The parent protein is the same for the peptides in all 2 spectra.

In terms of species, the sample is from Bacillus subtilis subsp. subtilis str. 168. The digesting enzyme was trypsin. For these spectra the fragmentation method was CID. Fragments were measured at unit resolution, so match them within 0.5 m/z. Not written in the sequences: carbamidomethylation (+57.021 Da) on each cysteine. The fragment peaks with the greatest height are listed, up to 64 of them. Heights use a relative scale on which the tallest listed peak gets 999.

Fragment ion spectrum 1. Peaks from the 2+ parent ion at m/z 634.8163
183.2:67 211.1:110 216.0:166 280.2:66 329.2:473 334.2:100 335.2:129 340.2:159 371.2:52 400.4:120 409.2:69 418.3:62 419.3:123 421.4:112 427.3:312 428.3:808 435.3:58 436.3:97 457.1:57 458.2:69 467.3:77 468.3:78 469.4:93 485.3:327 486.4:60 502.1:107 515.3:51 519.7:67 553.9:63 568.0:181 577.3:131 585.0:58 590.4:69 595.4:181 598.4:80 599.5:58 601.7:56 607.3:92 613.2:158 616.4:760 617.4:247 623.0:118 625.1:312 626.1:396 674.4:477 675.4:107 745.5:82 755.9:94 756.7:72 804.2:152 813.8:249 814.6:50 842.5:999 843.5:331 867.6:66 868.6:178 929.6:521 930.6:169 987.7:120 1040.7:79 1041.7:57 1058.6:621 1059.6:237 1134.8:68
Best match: PIESPAPGVMDR (confidence 99%)
What each peak is:
421.4 → y3+
577.3 → y5+
674.4 → y6+
745.5 → y7+
842.5 → y8+
929.6 → y9+
1058.6 → y10+
211.1 → b2+
340.2 → b3+
427.3 → b4+
595.4 → b6+
1040.7 → y10-H2O+
409.2 → b4-H2O+
183.2 → a2+
626.1 → precursor-H2O++
675.4 → y6+ M+1
843.5 → y8+ M+1
930.6 → y9+ M+1
1041.7 → y10-H2O+ M+1
1059.6 → y10+ M+1

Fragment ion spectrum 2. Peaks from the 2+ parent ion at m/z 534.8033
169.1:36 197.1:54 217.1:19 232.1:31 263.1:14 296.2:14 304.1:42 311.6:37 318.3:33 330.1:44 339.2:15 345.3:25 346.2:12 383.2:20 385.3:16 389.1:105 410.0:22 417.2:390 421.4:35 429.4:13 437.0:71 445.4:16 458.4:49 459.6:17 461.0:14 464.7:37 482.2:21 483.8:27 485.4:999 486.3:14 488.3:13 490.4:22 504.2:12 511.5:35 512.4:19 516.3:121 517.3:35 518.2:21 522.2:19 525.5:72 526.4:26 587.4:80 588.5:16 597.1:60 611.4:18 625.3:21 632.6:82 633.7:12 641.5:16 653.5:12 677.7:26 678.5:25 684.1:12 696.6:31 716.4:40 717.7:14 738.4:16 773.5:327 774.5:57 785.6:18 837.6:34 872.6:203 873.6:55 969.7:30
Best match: VPVGEELIGR (confidence 99%)
What each peak is:
232.1 → y2+
345.3 → y3+
458.4 → y4+
587.4 → y5+
716.4 → y6+
773.5 → y7+
872.6 → y8+
437.0 → y8++
969.7 → y9+
485.4 → y9++
197.1 → b2+
482.2 → b5+
837.6 → b8+
459.6 → y4+ M+1
588.5 → y5+ M+1
774.5 → y7+ M+1
873.6 → y8+ M+1

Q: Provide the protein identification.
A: ATP synthase subunit alpha (atpA, P37808).

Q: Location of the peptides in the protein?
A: VPVGEELIGR (97-106), PIESPAPGVMDR (128-139).

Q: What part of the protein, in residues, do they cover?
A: The peptides include 22 of the 502 residues of the protein (4%).